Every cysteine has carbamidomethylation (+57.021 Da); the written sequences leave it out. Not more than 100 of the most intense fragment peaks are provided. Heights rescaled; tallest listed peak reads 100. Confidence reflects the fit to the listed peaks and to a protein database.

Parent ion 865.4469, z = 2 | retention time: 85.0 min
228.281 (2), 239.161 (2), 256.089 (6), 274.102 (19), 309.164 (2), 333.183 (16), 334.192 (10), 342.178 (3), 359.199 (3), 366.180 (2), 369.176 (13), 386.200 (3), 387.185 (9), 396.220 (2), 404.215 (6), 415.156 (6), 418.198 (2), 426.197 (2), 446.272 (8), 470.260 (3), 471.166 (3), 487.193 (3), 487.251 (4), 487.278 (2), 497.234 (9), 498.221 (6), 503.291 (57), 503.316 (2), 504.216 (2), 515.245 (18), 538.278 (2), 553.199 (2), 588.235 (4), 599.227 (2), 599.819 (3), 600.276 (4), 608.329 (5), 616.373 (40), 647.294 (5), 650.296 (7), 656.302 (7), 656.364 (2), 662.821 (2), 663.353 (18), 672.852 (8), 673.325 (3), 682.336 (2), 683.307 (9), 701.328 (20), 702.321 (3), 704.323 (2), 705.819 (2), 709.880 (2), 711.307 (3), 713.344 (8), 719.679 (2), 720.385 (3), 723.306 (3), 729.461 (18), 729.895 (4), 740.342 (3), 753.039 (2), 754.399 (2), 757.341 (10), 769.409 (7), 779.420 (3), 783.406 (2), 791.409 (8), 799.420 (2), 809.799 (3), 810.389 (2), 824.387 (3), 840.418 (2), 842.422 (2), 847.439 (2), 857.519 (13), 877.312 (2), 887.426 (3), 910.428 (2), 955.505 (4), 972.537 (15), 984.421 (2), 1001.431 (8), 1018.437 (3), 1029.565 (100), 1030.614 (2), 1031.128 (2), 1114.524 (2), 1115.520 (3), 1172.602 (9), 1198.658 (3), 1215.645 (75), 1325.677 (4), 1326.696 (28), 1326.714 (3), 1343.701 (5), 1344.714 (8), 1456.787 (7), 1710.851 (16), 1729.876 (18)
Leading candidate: DGTLQWGDQLLGLGTR (firm, 99%)
Error: -0.1 ppm | Cleavages seen: 12 of 15 | Order not fixed by the main ion series: D1-G2, G14-R16
Annotated peaks:
  256.09 b3-H2O
  274.10 b3
  333.18 y3
  369.18 b4-H2O
  387.19 b4
  446.27 y4
  470.26 internal DQLL
  487.19 internal QWGD
  487.25 a5
  497.23 b5-H2O
  498.22 b5-NH3
  503.29 y5
  515.25 b5
  599.82 y11-NH3²⁺
  608.33 y11²⁺
  616.37 y6
  663.35 y12-H2O²⁺
  673.33 a6
  683.31 b6-H2O
  701.33 b6
  720.39 y13-NH3²⁺
  729.46 y7
  740.34 b7-H2O
  779.42 y14²⁺
  799.42 y15-NH3²⁺
  857.52 y8
  972.54 y9
  1001.43 b9
  1029.57 y10
  1114.52 b10
  1115.52 b10 M+1
  1215.65 y11
  1343.70 y12
  1344.71 y12 M+1
  1456.79 y13
  1729.88 precursor

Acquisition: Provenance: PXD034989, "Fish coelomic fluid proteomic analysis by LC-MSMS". The protease here was trypsin. The mass spectrometer used for acquisition was timsTOF Pro.